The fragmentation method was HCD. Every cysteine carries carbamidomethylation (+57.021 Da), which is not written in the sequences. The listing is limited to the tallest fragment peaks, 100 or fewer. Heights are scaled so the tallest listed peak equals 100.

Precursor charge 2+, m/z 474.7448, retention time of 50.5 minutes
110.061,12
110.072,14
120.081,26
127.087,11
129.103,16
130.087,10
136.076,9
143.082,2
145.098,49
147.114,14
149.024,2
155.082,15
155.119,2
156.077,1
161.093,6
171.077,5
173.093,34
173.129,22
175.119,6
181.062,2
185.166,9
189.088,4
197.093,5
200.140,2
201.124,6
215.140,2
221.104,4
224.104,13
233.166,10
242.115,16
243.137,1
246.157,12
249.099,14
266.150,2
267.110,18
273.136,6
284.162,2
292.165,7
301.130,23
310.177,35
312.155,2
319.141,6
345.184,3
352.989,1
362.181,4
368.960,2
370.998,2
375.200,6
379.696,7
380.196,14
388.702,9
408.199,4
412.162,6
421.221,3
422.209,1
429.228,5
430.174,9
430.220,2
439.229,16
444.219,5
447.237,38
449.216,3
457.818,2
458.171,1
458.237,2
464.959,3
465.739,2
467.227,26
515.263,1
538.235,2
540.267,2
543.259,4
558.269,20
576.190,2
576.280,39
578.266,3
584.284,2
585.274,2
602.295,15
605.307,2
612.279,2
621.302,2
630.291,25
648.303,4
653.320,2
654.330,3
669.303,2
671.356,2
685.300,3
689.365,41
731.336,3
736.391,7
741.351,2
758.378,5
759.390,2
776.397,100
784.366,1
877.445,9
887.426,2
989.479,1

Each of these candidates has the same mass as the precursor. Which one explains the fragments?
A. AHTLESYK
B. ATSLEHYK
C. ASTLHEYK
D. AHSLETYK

The answer is B, ATSLEHYK. Looking at matched b and y ions, we get 4 for A, 11 for B, 7 for C and 5 for D.

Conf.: firm
Interpreted peaks:
110.072: immonium H
129.103: y1-H2O
130.087: y1-NH3
136.076: immonium Y
145.098: a2
147.114: y1
155.082: b2-H2O
161.093: TS-CO internal
171.077: TS-H2O internal
173.093: b2
173.129: SL-CO internal
189.088: TS internal
201.124: SL internal
215.140: LE-CO internal
242.115: b3-H2O
243.137: LE internal
249.099: EH-H2O internal
267.110: EH internal
273.136: HY-CO internal
292.165: y2-H2O
301.130: HY internal
310.177: y2
345.184: y5(2+)
362.181: LEH-H2O internal
379.696: y6-H2O(2+)
380.196: LEH internal
388.702: y6(2+)
412.162: EHY-H2O internal
429.228: y3-H2O
430.174: EHY internal
430.220: y7-H2O(2+)
439.229: y7(2+)
447.237: y3
465.739: precursor-H2O(2+)
467.227: SLEH internal
543.259: LEHY internal
558.269: y4-H2O
576.280: y4
621.302: b6-H2O
671.356: y5-H2O
689.365: y5
776.397: y6
784.366: b7-H2O
877.445: y7